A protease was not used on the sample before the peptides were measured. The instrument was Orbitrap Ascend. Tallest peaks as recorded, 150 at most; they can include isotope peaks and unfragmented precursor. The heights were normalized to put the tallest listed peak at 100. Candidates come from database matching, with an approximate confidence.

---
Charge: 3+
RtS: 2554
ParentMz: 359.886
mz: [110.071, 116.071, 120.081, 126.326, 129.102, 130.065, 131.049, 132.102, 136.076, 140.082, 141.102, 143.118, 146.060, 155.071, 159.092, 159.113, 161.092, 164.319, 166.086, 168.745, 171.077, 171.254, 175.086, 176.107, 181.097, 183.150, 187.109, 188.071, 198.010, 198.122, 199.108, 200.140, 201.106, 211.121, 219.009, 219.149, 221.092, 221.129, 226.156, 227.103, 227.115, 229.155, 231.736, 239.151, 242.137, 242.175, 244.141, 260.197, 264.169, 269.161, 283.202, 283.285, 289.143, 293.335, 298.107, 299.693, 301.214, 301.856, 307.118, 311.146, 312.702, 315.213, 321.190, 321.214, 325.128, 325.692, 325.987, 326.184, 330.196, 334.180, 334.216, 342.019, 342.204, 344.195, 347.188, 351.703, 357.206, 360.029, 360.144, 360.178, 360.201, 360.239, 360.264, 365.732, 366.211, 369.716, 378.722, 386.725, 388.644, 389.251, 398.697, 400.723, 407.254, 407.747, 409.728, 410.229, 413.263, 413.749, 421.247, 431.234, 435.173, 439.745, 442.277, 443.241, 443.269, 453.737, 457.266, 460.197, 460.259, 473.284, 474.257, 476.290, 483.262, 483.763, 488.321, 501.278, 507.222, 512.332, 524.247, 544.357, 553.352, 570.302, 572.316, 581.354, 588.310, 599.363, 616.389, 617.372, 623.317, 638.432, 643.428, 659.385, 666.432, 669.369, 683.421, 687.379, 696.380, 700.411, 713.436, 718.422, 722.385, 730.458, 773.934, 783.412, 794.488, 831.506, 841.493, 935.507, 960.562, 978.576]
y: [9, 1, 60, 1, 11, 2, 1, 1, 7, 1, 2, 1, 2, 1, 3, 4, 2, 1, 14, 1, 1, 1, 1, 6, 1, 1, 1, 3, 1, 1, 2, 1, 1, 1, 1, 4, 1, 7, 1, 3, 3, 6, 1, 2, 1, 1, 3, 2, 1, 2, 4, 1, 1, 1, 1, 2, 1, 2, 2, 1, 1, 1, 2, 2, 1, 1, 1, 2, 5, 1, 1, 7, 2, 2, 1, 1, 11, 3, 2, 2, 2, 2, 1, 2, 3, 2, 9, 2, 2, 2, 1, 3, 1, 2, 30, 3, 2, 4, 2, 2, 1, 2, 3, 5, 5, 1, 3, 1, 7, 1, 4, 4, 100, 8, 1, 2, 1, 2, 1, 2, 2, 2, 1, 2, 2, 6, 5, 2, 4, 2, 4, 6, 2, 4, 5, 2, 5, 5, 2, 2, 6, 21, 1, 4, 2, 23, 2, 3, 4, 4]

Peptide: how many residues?
It contains 9 residues.

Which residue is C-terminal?
That is leucine or isoleucine (L/I).

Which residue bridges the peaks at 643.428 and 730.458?
Gap 87.030: serine (S), residue mass 87.032.

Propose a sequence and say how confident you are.
VFTSVRQKI (prob. 99%)

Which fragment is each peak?
- immonium F, 120.081
- b7^2, 409.728
- y7, 831.506
- y6, 730.458
- y5, 643.428
- y8-H2O, 960.562
- y8, 978.576
- a2, 219.149
- b7-H2O^2, 400.723
- b7^2 13C, 410.229
- VRQK internal, 512.332
- y7-NH3^2, 407.747
- y2, 260.197
- RQK internal, 413.263
- y6^2, 365.732
- y6-NH3, 713.436
- y4, 544.357
- y7-H2O^2, 407.254
- y1, 132.102
- y4-NH3^2, 264.169

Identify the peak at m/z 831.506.
m/z 831.506 represents y7, namely the last 7 residues (TSVRQKI), charge 1+.